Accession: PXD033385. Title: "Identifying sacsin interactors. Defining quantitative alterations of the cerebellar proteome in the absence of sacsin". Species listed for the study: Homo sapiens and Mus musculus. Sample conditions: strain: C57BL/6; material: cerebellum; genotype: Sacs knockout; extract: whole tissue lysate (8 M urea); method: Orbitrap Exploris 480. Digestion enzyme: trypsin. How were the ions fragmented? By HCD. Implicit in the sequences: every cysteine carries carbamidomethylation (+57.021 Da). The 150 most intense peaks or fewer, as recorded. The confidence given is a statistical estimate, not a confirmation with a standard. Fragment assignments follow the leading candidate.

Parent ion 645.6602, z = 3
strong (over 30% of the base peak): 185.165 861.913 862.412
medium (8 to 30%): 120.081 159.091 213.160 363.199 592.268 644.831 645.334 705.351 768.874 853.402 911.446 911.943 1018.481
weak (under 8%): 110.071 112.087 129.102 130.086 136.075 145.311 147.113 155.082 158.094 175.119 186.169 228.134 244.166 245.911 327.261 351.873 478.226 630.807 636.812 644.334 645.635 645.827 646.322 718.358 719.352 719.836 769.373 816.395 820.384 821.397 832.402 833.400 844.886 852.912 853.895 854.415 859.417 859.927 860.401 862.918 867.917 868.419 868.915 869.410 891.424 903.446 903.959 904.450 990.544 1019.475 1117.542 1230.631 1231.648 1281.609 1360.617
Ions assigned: 175.119 = y1+, 363.199 = y3+, 478.226 = y4+, 592.268 = y5+, 705.351 = y6+, 820.384 = y7+, 891.424 = y8+, 768.874 = y13++, 861.913 = y14++, 911.446 = y15++, 213.160 = b2+, 1230.631 = b10+, 158.094 = y1-NH3+, 852.912 = y14-H2O++, 853.402 = y14-NH3++, 185.165 = a2+, 228.134 = internal LN, 112.087 = imm. R-NH3, 120.081 = imm. F, 159.091 = imm. W, 186.169 = a2+ isotope, 769.373 = y13++ isotope, 862.412 = y14++ isotope, 862.918 = y14++ 2nd isotope, 911.943 = y15++ isotope
First choice: IVWVRFENADLNDTSR (99%)
Modifications: none | Elemental formula: C85H131N25O27 | Monoisotopic mass: 1933.9646 Da | Error: -3.0 ppm | Matched intensity: 64% | Observed mass: 1933.959 Da